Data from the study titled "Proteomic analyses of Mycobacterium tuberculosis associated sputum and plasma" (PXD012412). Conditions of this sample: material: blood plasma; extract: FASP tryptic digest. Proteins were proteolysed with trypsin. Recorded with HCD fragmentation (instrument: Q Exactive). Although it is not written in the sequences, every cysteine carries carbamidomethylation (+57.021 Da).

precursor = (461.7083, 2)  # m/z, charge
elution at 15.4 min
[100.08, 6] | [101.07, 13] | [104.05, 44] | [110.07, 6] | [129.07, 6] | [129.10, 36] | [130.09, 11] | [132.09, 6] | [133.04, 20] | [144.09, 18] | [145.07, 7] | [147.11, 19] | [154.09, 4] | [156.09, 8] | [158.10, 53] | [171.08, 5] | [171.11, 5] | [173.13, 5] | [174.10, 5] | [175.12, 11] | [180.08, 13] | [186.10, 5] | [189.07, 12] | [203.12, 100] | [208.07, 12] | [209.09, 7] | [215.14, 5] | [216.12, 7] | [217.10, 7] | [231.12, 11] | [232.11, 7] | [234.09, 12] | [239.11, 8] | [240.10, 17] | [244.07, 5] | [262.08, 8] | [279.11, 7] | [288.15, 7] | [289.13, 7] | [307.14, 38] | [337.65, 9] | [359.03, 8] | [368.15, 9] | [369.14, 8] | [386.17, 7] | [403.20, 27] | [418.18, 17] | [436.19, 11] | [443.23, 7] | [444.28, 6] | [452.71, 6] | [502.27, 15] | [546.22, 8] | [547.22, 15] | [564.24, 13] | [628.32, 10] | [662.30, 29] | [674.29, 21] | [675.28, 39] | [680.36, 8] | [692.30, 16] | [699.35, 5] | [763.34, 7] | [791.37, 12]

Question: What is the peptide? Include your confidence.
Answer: MVQQECK
Confidence in the match: secure

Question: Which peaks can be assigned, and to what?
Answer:
- imm. Q, 101.07
- imm. M, 104.05
- y(1)-H2O, 129.10
- y(1)-NH3, 130.09
- imm. C(cam), 133.04
- y(1), 147.11
- a(2), 203.12
- b(2), 231.12
- y(2)-H2O, 289.13
- y(2), 307.14
- y(5)-H2O++, 337.65
- y(3)-H2O, 418.18
- y(3), 436.19
- y(4)-NH3, 547.22
- y(4), 564.24
- y(5)-H2O, 674.29
- y(5)-NH3, 675.28
- y(5), 692.30
- y(6), 791.37